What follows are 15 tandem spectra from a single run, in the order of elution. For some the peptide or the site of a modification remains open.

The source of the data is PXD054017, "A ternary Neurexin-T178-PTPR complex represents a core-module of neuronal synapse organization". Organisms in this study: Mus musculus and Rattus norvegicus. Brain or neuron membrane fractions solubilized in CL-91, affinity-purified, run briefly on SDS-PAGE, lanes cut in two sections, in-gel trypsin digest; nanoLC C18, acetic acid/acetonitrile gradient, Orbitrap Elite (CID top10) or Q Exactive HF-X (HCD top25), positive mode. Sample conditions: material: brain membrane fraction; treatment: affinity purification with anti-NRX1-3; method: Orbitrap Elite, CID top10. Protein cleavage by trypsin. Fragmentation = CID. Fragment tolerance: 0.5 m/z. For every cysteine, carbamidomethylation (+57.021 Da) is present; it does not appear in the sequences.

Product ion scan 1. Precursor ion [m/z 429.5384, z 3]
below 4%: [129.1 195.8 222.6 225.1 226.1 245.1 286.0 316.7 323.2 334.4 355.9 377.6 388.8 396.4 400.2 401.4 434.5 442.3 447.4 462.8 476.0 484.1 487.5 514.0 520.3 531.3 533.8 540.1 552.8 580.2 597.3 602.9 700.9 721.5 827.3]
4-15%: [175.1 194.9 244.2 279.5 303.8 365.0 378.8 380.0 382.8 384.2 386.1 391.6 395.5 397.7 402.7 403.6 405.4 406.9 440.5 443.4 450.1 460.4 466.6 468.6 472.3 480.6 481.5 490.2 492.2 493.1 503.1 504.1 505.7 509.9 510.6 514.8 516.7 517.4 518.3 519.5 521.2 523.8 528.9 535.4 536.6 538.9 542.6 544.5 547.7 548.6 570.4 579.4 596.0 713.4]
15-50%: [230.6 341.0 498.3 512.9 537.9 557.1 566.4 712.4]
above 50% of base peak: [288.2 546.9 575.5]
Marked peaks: {"288.2": "y4^2", "498.3": "y8^2", "546.9": "y9^2 +P", "597.3": "b6", "712.4": "b7 +D", "557.1": "b10^2 +DRE", "443.4": "y3-NH3", "537.9": "y9-H2O^2", "566.4": "y10-H2O^2", "230.6": "b5^2 or y3^2", "460.4": "y3 or b5", "575.5": "y4 or y10^2", "713.4": "b7 M+1"}
Best hit: HGPPAHDDRER, high
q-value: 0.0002

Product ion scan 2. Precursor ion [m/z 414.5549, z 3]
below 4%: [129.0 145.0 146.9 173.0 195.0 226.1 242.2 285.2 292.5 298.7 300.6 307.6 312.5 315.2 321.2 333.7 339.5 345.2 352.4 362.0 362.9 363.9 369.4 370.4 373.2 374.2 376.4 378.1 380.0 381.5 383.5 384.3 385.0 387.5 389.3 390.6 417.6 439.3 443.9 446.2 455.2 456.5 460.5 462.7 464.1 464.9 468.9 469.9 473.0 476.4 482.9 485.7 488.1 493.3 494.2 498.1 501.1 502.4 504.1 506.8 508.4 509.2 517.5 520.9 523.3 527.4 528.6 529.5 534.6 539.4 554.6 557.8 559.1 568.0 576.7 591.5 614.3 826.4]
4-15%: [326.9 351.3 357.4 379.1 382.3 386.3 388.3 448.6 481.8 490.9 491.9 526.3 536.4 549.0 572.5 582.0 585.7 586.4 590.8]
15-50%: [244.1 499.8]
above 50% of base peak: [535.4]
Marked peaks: {"244.1": "y2 +PK", "373.2": "y3 +E", "501.1": "y4 +K", "535.4": "y10^2", "585.7": "y11^2 +T", "173.0": "b2 +AT", "499.8": "b10^2", "526.3": "y10-H2O^2", "351.3": "y10-H2O^3", "490.9": "b10-H2O^2", "145.0": "a2"}
Best hit: ATSSHSVAKEPK, high
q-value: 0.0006

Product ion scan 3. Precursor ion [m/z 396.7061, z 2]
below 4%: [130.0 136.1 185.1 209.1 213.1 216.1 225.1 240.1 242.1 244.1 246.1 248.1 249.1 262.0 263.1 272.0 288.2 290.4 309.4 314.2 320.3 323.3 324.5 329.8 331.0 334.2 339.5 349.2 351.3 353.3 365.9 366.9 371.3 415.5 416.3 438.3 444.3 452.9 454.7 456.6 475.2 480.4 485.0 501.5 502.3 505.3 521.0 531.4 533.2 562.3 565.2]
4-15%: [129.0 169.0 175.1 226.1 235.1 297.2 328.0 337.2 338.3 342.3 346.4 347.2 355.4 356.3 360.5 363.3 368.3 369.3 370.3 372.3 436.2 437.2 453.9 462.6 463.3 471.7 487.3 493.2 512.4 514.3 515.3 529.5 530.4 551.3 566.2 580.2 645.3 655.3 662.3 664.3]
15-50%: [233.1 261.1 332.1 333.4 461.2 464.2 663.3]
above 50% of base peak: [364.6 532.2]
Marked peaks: {"175.1": "y1 +R", "246.1": "y2 +A", "347.2": "y3 +T", "461.2": "y4 +N", "532.2": "y5 +A", "645.3": "y6 +I", "261.1": "b2 +M[Oxidation]I", "332.1": "b3 +A", "233.1": "a2", "533.2": "y5 M+1"}
Best hit: M[Oxidation]IANTAR, high
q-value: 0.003

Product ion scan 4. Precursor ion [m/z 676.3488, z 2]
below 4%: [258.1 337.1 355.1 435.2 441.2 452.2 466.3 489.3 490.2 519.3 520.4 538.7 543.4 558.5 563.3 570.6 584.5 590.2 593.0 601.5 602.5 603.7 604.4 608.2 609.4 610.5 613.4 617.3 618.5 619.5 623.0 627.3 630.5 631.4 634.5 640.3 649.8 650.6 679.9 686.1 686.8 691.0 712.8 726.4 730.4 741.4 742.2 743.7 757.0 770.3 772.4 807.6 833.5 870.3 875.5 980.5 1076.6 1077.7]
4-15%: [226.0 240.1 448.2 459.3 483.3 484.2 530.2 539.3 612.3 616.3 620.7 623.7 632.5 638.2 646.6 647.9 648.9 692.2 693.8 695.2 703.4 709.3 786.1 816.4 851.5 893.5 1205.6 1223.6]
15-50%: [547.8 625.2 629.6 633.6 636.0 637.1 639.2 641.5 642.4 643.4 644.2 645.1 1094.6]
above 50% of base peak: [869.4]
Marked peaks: {"459.3": "y4", "643.4": "y6 +PS", "869.4": "y8 +PE", "435.2": "y8^2", "1094.6": "y10 +PQ", "547.8": "y10^2", "1223.6": "y11 +E", "612.3": "y11^2", "483.3": "b4", "709.3": "b6 +PE", "893.5": "b8 +PS", "851.5": "y8-H2O", "1076.6": "y10-H2O", "240.1": "b2-H2O", "337.1": "b3-H2O", "466.3": "b4-NH3", "563.3": "b5-NH3", "875.5": "b8-H2O", "870.3": "y8 M+1"}
Best hit: KEPQPEPSPSQK, high
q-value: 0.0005

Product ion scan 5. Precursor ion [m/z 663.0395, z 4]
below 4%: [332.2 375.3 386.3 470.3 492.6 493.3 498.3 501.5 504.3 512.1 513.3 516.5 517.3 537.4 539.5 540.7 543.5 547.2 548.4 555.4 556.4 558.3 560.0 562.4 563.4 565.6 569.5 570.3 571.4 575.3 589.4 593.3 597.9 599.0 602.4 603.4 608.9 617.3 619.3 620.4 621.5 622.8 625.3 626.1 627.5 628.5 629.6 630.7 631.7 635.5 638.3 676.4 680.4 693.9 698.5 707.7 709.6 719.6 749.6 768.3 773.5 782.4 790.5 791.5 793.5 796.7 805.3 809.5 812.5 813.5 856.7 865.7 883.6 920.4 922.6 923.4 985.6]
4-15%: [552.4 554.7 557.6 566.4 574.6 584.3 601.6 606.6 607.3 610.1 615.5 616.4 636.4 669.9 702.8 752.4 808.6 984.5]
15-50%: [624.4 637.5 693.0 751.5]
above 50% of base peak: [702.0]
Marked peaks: {"332.2": "y3 +QGK", "637.5": "y12^2", "702.0": "y13^2 +E", "751.5": "y14^2 +V", "676.4": "b6", "805.3": "b7 +E", "624.4": "b11^2", "693.0": "y13-H2O^2", "615.5": "b11-H2O^2 or y17^3"}
Best hit: GKDCSQEDNNVEGLAHLM[Oxidation]MGDQGK, fairly high; alternatively GKDCSQEDNNVEGLAHLMM[Oxidation]GDQGK, very low
The fragments leave the site open.
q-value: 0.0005

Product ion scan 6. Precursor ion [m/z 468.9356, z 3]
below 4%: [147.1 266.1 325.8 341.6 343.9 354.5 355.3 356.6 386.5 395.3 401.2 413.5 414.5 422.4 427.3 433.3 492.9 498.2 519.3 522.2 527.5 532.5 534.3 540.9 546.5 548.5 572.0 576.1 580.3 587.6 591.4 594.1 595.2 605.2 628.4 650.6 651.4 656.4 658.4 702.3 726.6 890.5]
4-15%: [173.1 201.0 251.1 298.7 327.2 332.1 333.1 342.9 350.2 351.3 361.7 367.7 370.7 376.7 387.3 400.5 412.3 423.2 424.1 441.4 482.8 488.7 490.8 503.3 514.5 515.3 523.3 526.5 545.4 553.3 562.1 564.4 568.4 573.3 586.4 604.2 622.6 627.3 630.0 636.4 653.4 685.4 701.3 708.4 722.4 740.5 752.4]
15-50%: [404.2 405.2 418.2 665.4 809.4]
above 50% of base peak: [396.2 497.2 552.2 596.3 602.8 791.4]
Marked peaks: {"147.1": "y1 +K", "423.2": "y3 +YL", "552.2": "y4 +E", "665.4": "y5 +I", "752.4": "y6 +S", "376.7": "y6^2", "809.4": "y7 +G", "251.1": "b2 +HI", "350.2": "b3 +V", "497.2": "b4 +F", "596.3": "b5 +V", "298.7": "b5^2", "653.4": "b6 +G", "740.5": "b7 +S", "370.7": "b7^2", "534.3": "y4-H2O", "396.2": "y7-H2O^2", "722.4": "b7-H2O", "361.7": "b7-H2O^2", "418.2": "b8-H2O^2", "405.2": "y7^2 or y3-H2O", "424.1": "y3 M+1", "498.2": "b4 M+1", "553.3": "y4 M+1"}
Best hit: HIVFVGSIEYLK, high
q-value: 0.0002

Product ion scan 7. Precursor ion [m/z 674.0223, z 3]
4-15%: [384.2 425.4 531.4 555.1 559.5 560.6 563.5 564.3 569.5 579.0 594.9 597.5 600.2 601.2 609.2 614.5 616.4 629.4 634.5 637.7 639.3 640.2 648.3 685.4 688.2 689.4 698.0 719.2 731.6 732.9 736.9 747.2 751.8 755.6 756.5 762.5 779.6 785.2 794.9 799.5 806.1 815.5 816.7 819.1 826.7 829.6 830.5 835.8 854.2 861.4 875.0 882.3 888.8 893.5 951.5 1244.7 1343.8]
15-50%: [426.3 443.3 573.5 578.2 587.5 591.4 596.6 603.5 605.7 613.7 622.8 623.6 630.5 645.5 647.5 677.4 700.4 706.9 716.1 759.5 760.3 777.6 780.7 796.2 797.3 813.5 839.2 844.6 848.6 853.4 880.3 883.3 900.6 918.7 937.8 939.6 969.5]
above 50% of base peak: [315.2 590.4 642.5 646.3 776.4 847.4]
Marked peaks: {"315.2": "y3 +PAK", "443.3": "y4 +Q", "590.4": "y5 +F", "677.4": "y6 +S", "776.4": "y7 +V", "847.4": "y8 +A", "819.1": "y16^2", "883.3": "y17^2 +Q", "918.7": "y18^2 +A", "384.2": "b4", "629.4": "b7 +SGT", "700.4": "b8 +A", "813.5": "b9 +L", "587.5": "b12^2 +SSW", "1244.7": "b13 +A", "622.8": "b13^2", "1343.8": "b14 +V", "716.1": "b15^2 +S", "853.4": "b17^2 +FQ", "937.8": "b19^2 +PA", "426.3": "y4-NH3", "830.5": "y8-NH3", "969.5": "b11-H2O", "780.7": "b16-H2O^2", "591.4": "y5 M+1", "777.6": "y7 M+1", "848.6": "y8 M+1"}
Best hit: AIAQSGTALSSWAVSFQPAK, high
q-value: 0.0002

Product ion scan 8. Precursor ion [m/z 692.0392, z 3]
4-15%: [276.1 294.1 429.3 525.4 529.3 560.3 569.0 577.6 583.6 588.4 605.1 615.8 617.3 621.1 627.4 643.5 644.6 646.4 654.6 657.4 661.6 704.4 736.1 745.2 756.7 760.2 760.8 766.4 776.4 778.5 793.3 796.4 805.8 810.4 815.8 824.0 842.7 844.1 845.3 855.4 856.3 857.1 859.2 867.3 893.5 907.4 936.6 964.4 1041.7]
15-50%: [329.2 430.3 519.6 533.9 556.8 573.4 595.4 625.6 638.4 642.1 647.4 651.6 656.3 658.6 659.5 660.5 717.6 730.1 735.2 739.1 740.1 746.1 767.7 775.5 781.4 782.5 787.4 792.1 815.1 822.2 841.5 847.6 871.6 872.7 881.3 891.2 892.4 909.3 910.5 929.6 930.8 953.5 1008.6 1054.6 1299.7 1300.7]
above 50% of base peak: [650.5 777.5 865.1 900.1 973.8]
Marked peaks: {"294.1": "y2 +FK", "595.4": "y5 +MAV", "781.4": "y6 +W", "909.3": "y7 +Q", "1008.6": "y8 +V", "573.4": "y9^2 +H", "1299.7": "y11 +PG", "650.5": "y11^2", "792.1": "y14^2 +LVA", "900.1": "y16^2 +SE", "973.8": "y17^2 +F", "704.4": "b6", "775.5": "b7 +A", "929.6": "b9 +PG", "533.9": "b10^2 +H", "583.6": "b11^2 +V", "647.4": "b12^2 +Q", "841.5": "b15^2 +WMA", "891.2": "b16^2 +V", "892.4": "y7-NH3", "276.1": "b2 or y2-H2O", "776.4": "b7 M+1", "782.5": "y6 M+1", "893.5": "y7-NH3 M+1", "1300.7": "y11 M+1"}
Best hit: KFSELVAPGHVQWMAVFK, high
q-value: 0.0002

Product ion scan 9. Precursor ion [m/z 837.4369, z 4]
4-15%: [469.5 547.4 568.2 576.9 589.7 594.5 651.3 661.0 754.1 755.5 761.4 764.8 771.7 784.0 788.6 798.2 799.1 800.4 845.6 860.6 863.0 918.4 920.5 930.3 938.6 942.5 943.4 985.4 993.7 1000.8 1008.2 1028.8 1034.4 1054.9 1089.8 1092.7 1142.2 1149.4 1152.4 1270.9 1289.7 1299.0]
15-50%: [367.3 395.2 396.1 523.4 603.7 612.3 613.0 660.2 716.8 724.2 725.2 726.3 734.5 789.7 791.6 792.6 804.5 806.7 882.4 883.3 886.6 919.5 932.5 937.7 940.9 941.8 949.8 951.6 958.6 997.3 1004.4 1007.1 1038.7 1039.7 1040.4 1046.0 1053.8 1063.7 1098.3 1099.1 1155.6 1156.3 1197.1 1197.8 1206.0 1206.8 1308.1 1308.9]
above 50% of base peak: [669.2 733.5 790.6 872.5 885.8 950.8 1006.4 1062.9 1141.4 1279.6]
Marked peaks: {"395.2": "y3 +GYR", "523.4": "y4 +Q", "733.5": "y6 +PL", "790.6": "y7 +G", "724.2": "y13^2", "792.6": "y14^2 +H", "885.8": "y15^2 +W", "949.8": "y16^2 +Q", "1006.4": "y17^2 +I", "1062.9": "y18^2 +L", "1098.3": "y19^2 +A", "576.9": "b10^2", "612.3": "b11^2 +A", "669.2": "b12^2 +L", "789.7": "b14^2 +IQ", "882.4": "b15^2 +W", "950.8": "b16^2 +H", "1279.6": "b22^2", "1308.1": "b23^2 +G", "469.5": "b8^2 or y8^2", "804.5": "y21^3 or b21^3", "919.5": "b8-H2O or y8-H2O", "937.7": "y8 or b8", "1206.0": "y21^2 or b21^2", "734.5": "y6 M+1", "791.6": "y7 M+1"}
Best hit: LVINHTQMNTALIQWHPPVDTFGPLQGYR, high
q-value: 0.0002

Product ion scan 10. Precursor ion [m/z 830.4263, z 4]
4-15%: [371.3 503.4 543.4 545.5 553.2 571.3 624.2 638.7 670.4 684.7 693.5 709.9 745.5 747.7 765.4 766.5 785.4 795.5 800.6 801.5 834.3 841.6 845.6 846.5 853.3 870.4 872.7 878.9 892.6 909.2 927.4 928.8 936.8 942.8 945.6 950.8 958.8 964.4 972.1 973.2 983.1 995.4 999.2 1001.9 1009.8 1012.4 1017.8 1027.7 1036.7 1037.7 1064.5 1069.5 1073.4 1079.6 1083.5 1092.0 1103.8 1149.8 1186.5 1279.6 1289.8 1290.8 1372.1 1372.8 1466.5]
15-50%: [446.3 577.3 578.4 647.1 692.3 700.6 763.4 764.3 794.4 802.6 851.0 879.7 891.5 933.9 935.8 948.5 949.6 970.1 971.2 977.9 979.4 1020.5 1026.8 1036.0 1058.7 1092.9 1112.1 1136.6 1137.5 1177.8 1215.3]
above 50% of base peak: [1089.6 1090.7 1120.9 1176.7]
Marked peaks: {"446.3": "y4", "577.3": "y5 +M", "692.3": "y6 +D", "763.4": "y7 +A", "891.5": "y9 +AG", "948.5": "y10 +G", "1079.6": "y11 +M", "1136.6": "y12 +G", "503.4": "b4", "935.8": "b17^2", "1120.9": "b21^2", "371.3": "y3-H2O", "970.1": "b18-H2O^2", "1372.8": "a12", "693.5": "y6 M+1", "764.3": "y7 M+1", "892.6": "y9 M+1", "949.6": "y10 M+1", "1137.5": "y12 M+1"}
Best hit: LELFPVELEKDSEGLGISIIGMGAGADMGLEK, high
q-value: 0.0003

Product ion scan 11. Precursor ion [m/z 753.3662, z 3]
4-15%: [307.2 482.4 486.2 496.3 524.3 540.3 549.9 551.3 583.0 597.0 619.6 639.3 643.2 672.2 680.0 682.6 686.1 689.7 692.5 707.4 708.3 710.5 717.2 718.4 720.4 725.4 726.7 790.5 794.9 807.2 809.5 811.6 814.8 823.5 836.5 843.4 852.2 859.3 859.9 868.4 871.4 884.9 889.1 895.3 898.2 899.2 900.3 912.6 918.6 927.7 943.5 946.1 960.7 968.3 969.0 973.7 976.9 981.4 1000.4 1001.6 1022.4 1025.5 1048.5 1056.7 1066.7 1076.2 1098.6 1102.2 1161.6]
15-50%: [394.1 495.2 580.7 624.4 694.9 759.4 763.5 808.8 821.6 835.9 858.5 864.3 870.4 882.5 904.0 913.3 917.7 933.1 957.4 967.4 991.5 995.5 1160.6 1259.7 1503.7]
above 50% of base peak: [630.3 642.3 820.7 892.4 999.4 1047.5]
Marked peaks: {"307.2": "y2 +CK", "394.1": "y3 +S", "495.2": "y4 +T", "642.3": "y5 +F", "870.4": "y7 +DI", "999.4": "y8 +E", "1098.6": "y9 +V", "549.9": "y9^2", "672.2": "b6", "1047.5": "b9 +DME", "524.3": "b9^2", "1160.6": "b10 +L", "580.7": "b10^2", "1259.7": "b11 +V", "630.3": "b11^2", "694.9": "b12^2 +E", "1503.7": "b13 +D", "808.8": "b14^2 +I", "882.5": "b15^2 +F", "933.1": "b16^2 +T", "1056.7": "b18^2 +SC", "540.3": "b5-H2O", "759.4": "a7", "496.3": "y4 M+1", "643.2": "y5 M+1", "871.4": "y7 M+1", "1000.4": "y8 M+1", "1048.5": "b9 M+1", "1161.6": "b10 M+1"}
Best hit: LALM[Oxidation]LNDMELVEDIFTSCK, low; alternatively LALMLNDM[Oxidation]ELVEDIFTSCK, very low
The fragments leave the site open.

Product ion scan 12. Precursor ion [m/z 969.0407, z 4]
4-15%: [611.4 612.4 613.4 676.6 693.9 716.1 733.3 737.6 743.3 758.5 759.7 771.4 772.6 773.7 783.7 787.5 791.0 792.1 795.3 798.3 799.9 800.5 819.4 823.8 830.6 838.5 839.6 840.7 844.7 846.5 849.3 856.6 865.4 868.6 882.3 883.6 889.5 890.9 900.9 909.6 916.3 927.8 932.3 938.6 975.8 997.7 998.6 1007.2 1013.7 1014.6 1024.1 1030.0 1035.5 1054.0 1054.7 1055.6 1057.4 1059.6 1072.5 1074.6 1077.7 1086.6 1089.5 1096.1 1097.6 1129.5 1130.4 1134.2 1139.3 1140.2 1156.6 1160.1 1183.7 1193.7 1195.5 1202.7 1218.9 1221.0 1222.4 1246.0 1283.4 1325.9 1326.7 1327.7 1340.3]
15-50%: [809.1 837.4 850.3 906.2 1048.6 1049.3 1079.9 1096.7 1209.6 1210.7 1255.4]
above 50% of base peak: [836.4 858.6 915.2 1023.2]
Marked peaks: {"836.4": "y7", "1023.2": "y19^2", "1079.9": "y20^2 +L", "1129.5": "y21^2 +V", "771.4": "b8", "868.6": "b9 +P", "809.1": "b16^2", "858.6": "b17^2 +V", "915.2": "b18^2 +L", "906.2": "b18-H2O^2", "1209.6": "b25-H2O^2", "1048.6": "y9 or b21^2", "837.4": "y7 M+1"}
Best hit: SLVEATGIPSQHILVAVLPGLPTAAELFVLPYQDGTR, fairly high
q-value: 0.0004

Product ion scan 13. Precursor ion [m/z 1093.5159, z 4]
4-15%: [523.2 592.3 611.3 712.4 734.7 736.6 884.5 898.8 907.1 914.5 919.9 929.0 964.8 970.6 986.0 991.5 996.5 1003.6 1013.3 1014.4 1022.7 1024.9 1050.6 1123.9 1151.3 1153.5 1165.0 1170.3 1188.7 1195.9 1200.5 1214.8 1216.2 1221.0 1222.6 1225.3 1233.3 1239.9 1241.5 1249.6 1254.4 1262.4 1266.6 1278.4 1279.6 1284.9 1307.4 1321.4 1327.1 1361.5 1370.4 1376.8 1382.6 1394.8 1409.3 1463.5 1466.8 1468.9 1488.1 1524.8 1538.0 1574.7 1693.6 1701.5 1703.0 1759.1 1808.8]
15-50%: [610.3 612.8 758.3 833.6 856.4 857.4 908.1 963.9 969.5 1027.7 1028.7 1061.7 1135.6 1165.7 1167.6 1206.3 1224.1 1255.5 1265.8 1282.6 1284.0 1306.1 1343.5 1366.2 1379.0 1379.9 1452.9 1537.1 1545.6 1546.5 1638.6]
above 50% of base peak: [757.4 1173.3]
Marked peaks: {"523.2": "y4", "610.3": "y5 +S", "757.4": "y6 +F", "856.4": "y7 +V", "969.5": "y8 +L", "1282.6": "y11 +GQQ", "1468.9": "y13 +SV", "908.1": "y16^2 +QAF", "1135.6": "b10", "833.6": "b15^2", "907.1": "b16^2 +F", "1165.0": "b20^2", "1343.5": "b23^2 +NNQ", "592.3": "y5-H2O", "611.3": "y5 M+1", "758.3": "y6 M+1", "857.4": "y7 M+1", "970.6": "y8 M+1"}
Best hit: NIDSNPYDTDKMAAEFIQQFNNQAFSVGQQLVFSFNDK, high
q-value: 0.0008

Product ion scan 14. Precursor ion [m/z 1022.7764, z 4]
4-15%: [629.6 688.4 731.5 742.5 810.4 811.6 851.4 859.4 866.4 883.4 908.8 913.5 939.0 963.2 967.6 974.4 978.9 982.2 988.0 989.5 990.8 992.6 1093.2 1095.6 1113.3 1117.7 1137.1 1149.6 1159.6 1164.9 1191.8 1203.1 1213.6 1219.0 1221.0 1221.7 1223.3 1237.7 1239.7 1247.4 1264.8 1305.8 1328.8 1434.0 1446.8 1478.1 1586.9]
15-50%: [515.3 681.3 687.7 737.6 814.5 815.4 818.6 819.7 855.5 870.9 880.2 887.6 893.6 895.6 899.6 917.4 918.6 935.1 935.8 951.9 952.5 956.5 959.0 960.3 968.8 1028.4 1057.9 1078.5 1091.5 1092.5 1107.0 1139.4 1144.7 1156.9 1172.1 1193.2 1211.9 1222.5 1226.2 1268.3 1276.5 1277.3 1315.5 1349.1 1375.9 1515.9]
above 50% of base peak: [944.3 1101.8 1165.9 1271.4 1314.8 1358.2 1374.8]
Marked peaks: {"818.6": "y7", "917.4": "y8 +V", "1117.7": "y10 +SL", "1277.3": "y11 +C", "1374.8": "y12 +P", "815.4": "y15^2 +PAS", "1101.8": "y21^2", "1137.1": "y22^2 +A", "1165.9": "y23^2 +G", "880.2": "b16^2", "944.3": "b18^2 +GA", "819.7": "y7 M+1", "918.6": "y8 M+1", "1375.9": "y12 M+1"}
Best hit: VKDAAEATLTCIMQLLGAFPSPSGPASPCSLVNETTLIK, fairly high
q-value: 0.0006

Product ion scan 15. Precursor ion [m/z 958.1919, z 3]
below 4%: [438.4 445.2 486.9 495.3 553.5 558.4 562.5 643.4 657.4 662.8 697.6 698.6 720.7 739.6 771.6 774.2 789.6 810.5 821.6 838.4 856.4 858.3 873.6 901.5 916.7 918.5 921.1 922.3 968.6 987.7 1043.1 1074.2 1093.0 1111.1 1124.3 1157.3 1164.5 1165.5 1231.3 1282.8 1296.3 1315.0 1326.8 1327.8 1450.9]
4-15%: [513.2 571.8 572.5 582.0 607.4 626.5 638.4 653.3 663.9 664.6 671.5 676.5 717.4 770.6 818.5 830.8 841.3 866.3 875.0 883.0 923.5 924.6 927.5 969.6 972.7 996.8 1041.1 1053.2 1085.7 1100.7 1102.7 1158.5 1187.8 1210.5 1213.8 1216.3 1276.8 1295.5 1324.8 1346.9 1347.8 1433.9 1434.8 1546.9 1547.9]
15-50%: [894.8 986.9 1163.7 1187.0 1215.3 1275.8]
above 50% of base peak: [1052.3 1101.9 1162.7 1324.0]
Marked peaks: {"438.4": "y3 +QYK", "676.5": "y5 +TH", "789.6": "y6 +L", "1162.7": "y9 +PEF", "1275.8": "y10 +L", "1346.9": "y11 +A", "1433.9": "y12 +S", "1546.9": "y13 +L", "866.3": "y15^2 +AL", "894.8": "y16^2 +G", "986.9": "y18^2 +AL", "1052.3": "y19^2 +M", "1101.9": "y20^2 +V", "1158.5": "y21^2 +I", "1187.0": "y22^2 +G", "1215.3": "y23^2 +G", "1295.5": "y24^2 +C", "1324.0": "y25^2 +G", "671.5": "b7", "770.6": "b8 +V", "901.5": "b9 +M", "972.7": "b10 +A", "1085.7": "b11 +L", "1213.8": "b13 +GA", "607.4": "b13^2", "1326.8": "b14 +L", "1163.7": "y9 M+1", "1276.8": "y10 M+1", "1327.8": "b14 M+1", "1347.8": "y11 M+1", "1434.8": "y12 M+1", "1547.9": "y13 M+1"}
Best hit: LIGCGGIVMALGALLSALPEFLTHQYK, high
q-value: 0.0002